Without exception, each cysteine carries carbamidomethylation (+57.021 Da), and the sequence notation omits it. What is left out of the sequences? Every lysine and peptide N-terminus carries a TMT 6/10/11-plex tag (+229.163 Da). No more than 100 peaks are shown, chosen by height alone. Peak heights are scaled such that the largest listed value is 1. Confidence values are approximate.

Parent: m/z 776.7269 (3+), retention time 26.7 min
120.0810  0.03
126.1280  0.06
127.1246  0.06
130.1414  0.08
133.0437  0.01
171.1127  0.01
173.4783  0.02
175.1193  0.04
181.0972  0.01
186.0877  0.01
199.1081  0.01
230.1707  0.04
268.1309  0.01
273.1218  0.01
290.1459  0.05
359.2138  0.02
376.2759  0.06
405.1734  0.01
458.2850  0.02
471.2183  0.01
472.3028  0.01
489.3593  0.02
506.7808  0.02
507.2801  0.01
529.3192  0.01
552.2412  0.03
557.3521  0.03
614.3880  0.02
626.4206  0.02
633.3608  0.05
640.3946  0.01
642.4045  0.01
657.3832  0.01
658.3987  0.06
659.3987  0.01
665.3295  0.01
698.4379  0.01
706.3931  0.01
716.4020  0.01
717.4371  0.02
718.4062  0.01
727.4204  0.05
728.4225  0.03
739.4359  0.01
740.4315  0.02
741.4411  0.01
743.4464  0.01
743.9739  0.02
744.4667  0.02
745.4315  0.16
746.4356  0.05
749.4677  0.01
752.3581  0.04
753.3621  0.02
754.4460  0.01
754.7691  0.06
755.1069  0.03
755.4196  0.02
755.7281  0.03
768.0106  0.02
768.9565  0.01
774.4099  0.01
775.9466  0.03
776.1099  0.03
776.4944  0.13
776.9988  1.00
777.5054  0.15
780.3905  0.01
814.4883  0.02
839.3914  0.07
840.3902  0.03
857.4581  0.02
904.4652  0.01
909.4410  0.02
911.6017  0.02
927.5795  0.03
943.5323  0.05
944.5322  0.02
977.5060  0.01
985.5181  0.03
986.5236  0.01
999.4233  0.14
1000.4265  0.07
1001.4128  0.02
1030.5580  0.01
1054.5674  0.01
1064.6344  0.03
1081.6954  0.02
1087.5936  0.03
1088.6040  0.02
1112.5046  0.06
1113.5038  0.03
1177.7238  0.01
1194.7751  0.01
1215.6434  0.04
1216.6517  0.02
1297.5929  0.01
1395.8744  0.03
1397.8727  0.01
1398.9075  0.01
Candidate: VEVTSPTSGQICSSLFDDR as its M+1 isotope 0.90
Calculated monoisotopic mass: 2326.1314 Da; Intensity explained: 41%; Bond coverage: 16 of 18; Order not fixed by the main ion series: V1-E2, P6-T7
Ions assigned: 120.08: immonium F, 126.13: tag reporter, 127.12: tag reporter, 130.14: tag reporter, 133.04: immonium C(cam), 171.11: int PT-CO, 175.12: y1, 181.10: int PT-H2O, 186.09: int GQ, 199.11: int PT, 230.17: whole tag, 273.12: y2-NH3, 290.15: y2, 405.17: y3, 458.29: b2, 471.22: int PTSGQ, 552.24: y4, 557.35: b3, 640.39: b4-H2O, 658.40: b4, 659.40: b4 isotope, 665.33: y5, 717.44: a5, 727.42: b5-H2O, 728.42: b5-H2O isotope, 745.43: b5, 746.44: b5 isotope, 752.36: y6, 753.36: y6 isotope, 839.39: y7, 840.39: y7 isotope, 943.53: b7, 944.53: b7 isotope, 999.42: y8, 1000.43: y8 isotope, 1030.56: b8, 1087.59: b9, 1088.60: b9 isotope, 1112.50: y9, 1113.50: y9 isotope, 1215.64: b10, 1216.65: b10 isotope, 1297.59: y11

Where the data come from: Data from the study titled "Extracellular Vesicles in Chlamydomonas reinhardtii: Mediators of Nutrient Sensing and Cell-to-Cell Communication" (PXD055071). Taxonomy: Chlamydomonas reinhardtii. The peptides result from digestion with trypsin. Tandem mass spectra were obtained on Orbitrap Fusion by means of HCD fragmentation.